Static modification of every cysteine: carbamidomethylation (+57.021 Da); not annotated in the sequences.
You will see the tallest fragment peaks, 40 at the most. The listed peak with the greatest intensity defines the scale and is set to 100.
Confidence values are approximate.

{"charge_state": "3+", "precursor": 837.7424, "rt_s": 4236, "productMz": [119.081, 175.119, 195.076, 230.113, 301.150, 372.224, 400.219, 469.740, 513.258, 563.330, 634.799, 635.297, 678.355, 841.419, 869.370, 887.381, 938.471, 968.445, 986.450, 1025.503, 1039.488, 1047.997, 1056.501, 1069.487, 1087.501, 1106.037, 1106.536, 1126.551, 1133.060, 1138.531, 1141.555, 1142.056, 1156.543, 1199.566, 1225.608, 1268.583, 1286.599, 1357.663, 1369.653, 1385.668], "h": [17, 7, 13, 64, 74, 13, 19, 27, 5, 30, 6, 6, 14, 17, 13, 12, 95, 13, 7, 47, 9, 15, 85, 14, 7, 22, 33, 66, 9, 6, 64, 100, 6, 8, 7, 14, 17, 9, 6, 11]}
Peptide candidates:
- TQAVPTRGDESGSVTSPYDQLFR, 99%
PTMs: none
Theoretical neutral mass: 2510.2037 Da
Backbone bonds with an ion: 12 of 22
Precursor neutral mass: 2510.205 Da
Peak labels: 175.119 -> y1 | 230.113 -> b2 | 301.150 -> b3 | 372.224 -> a4 | 400.219 -> b4 | 469.740 -> y7++ | 513.258 -> y8++ | 563.330 -> y4 | 634.799 -> b13-H2O++ | 635.297 -> b13-H2O++ 13C | 678.355 -> y5 | 841.419 -> y6 | 938.471 -> y7 | 1025.503 -> y8 | 1047.997 -> y19-NH3++ | 1056.501 -> y19++ | 1106.037 -> y20++ | 1106.536 -> y20++ 13C | 1126.551 -> y9 | 1141.555 -> y21++ | 1142.056 -> y21++ 13C | 1199.566 -> b12 | 1268.583 -> b13-H2O | 1286.599 -> b13 | 1357.663 -> a14 | 1385.668 -> b14

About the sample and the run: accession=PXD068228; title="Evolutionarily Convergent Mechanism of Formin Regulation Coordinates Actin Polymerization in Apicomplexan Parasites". Sample organism: Toxoplasma gondii ME49. Sample details: strain: ME49; extract: in-gel tryptic digest. The protease here was trypsin. Mass spectrometer used: Orbitrap Eclipse.